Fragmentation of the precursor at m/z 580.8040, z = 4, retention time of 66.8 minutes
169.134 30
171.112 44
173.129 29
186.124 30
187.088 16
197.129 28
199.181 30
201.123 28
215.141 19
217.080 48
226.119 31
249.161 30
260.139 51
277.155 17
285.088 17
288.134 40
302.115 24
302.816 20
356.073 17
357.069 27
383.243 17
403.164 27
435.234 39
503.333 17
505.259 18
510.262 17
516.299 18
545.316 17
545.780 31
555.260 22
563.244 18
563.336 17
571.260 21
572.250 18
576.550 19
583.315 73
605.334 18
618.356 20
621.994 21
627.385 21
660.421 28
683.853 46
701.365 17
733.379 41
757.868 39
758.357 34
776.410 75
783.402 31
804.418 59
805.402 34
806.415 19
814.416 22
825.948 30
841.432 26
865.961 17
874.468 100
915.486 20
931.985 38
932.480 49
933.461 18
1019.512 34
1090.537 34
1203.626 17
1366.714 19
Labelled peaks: 169.134 = int PV-CO; 171.112 = b2; 173.129 = int SL-CO; 186.124 = int GK; 197.129 = int PV; 201.123 = int SL; 215.141 = int LT; 249.161 = int YI-CO; 260.139 = int TW-CO; 277.155 = int YI; 288.134 = int TW; 302.115 = int WD; 403.164 = int TWD; 503.333 = y4; 510.262 = y9++; 545.780 = y10++; 555.260 = b5-H2O; 576.550 = precursor-NH3++++; 583.315 = y16+++; 618.356 = y5; 683.853 = y12++; 733.379 = y6; 776.410 = y14++; 804.418 = y7; 825.948 = y15++; 865.961 = y16-NH3++; 874.468 = y16++; 931.985 = y17++; 932.480 = y8; 1019.512 = y9; 1090.537 = y10; 1203.626 = y11; 1366.714 = y12
Suggested sequence: GLTWDPVGKYIASQADDRSLK
Probability: 0.99
Mods: none
Molecular formula: C103H162N28O33
Monoisotopic mass: 2319.1859 Da
Matched intensity: 61%
Bonds covered: 14 of 20
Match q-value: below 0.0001
From protein: Protein HIRA (Hira, Q61666)
Stretches of unproven order: G1-L2, T3-W4, G8-K9, R18-K21

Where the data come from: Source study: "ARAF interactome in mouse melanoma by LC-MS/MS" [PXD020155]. The analysed material came from Mus musculus. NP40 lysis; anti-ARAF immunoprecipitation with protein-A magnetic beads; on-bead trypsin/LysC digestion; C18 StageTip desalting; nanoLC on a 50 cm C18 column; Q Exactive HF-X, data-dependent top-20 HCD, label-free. Recorded for this sample: strain: NRAS-mutated mouse melanoma cells; material: cultured melanoma cells; medium: HAM F-12 with 10% fetal bovine serum; extract: anti-ARAF immunoprecipitation, on-bead tryptic digest. Proteolysis was carried out with trypsin. Precursors were fragmented using HCD; instrument: Q Exactive HF-X.